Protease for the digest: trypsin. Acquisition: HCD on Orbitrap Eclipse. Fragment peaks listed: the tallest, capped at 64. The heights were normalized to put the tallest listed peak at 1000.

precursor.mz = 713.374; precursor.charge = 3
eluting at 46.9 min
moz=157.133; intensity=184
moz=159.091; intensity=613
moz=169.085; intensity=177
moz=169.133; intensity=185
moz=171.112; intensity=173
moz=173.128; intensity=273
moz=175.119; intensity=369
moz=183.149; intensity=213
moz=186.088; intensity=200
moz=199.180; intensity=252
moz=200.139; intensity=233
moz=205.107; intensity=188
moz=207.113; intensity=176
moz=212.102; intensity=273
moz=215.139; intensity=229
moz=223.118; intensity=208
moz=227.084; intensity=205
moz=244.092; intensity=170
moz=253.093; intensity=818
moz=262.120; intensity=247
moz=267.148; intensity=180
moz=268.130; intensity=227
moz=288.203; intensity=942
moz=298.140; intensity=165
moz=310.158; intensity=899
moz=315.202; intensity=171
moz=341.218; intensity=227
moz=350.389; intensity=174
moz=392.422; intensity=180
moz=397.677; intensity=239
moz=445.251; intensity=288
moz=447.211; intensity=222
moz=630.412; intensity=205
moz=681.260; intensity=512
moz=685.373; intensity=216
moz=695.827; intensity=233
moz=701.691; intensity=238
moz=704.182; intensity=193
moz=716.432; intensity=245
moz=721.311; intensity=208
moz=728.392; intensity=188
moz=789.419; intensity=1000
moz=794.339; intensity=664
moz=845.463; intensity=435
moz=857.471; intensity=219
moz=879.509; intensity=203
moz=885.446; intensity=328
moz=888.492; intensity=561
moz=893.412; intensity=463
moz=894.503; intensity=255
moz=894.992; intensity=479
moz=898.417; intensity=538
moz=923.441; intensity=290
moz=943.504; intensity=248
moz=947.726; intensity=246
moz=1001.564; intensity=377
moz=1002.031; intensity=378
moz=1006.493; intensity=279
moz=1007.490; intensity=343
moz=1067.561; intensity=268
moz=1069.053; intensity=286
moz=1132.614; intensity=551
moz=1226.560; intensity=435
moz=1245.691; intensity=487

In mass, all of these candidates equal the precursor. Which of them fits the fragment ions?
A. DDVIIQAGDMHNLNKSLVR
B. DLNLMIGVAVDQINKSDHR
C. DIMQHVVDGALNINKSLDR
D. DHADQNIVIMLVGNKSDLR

Option D.

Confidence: very strong
What each peak is: 175.119 is y1+; 253.093 is b2+; 288.203 is y2+; 397.677 is b7++; 447.211 is b8++; 681.260 is b6+; 789.419 is y7+; 794.339 is b7+; 888.492 is y8+; 893.412 is b8+; 943.504 is y17++; 1001.564 is y9+; 1006.493 is b9+; 1007.490 is b9+ 13C; 1132.614 is y10+; 1245.691 is y11+